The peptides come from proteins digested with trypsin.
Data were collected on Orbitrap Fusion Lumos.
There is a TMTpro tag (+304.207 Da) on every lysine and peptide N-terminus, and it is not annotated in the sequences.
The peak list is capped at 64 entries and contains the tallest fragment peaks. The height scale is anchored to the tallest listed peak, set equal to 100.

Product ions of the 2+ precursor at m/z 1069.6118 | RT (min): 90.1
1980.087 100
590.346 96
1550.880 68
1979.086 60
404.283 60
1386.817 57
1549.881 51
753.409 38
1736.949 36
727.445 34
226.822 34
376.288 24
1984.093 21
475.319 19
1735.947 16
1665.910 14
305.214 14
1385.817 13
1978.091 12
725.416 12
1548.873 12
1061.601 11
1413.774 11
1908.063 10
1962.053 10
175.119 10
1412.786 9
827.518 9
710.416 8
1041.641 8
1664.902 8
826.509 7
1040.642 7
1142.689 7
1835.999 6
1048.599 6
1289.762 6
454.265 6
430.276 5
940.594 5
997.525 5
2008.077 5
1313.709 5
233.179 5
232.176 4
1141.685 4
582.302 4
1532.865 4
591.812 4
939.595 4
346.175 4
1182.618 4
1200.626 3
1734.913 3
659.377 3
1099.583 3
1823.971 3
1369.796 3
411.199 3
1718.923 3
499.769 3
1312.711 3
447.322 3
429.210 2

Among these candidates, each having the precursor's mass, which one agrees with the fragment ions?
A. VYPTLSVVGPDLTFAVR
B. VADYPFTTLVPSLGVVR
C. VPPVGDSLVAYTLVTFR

Candidate B: VADYPFTTLVPSLGVVR. A count of matched b and y ions gives 3 for A, 15 for B and 3 for C.

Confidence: very high, 99%
Identified fragments: 175.119 [y(1)]; 305.214 [whole tag]; 346.175 [int(PFT)]; 376.288 [a(1)]; 404.283 [b(1)]; 430.276 [y(4)]; 447.322 [a(2)]; 454.265 [int(PSLGV)]; 475.319 [b(2)]; 590.346 [b(3)]; 659.377 [int(PFTTLV)]; 710.416 [y(7)-NH3]; 725.416 [a(4)]; 727.445 [y(7)]; 753.409 [b(4)]; 826.509 [y(8)]; 939.595 [y(9)]; 997.525 [b(6)]; 1040.642 [y(10)]; 1041.641 [y(10)+i]; 1141.685 [y(11)]; 1312.711 [b(9)]; 1385.817 [y(13)]; 1548.873 [y(14)]